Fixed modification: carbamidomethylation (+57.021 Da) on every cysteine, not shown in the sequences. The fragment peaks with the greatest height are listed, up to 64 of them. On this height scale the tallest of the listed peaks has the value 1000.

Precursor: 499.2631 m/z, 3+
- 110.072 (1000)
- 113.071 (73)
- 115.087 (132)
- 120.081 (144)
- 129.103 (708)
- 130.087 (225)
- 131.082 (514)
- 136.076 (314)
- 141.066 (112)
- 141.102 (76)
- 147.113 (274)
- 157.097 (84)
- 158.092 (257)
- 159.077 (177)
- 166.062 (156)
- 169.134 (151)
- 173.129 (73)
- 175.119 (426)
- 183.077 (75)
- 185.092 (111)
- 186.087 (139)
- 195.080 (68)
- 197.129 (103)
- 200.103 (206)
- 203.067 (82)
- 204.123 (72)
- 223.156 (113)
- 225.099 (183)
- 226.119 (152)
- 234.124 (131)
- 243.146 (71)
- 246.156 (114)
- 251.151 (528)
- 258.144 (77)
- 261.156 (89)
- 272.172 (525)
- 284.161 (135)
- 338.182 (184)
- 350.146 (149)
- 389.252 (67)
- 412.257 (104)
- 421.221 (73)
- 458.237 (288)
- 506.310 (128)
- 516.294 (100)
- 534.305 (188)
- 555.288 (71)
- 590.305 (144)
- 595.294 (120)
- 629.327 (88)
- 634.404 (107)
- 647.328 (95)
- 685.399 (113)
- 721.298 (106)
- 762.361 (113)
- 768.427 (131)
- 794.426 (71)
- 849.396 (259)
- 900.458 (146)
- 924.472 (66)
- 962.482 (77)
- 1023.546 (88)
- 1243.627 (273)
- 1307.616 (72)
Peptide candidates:
* LHSPVLSDEENKK 0.98
Modified residues: none | Precursor error: -0.2 ppm | Intensity explained: 38% | Bond coverage: 7 of 12 | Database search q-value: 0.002 | Protein: 6-pyruvoyl tetrahydrobiopterin synthase (LOC118277296, A0A2H1WJT7) | Taxon: Spodoptera frugiperda | Neutral mass: 1494.767 Da | Residues whose order the peaks leave open: L1-H2, P4-V5, D8-E10, N11-K12
Fragment annotation:
y1	147.113
y3	389.252
y6	762.361
y7	849.396
y8	962.482
b2	251.151
b3	338.182
b5	534.305
y1-H2O	129.103
y1-NH3	130.087
y5-H2O	629.327
b5-H2O	516.294
a2	223.156
a5	506.310
SPV internal	284.161
HSPV internal	421.221
Imm-H	110.072

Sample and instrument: Organisms in this study: Spodoptera frugiperda and Trichoplusia ni. Sample details: strain: Sf21; material: cells; extract: tryptic peptides, high pH reversed-phase prefractionated; method: MaxQuant Andromeda peak list, HCD FTMS. Protease used: trypsin. Peaks come from MaxQuant's processed lists, in which most multiply charged fragments are given as 1+.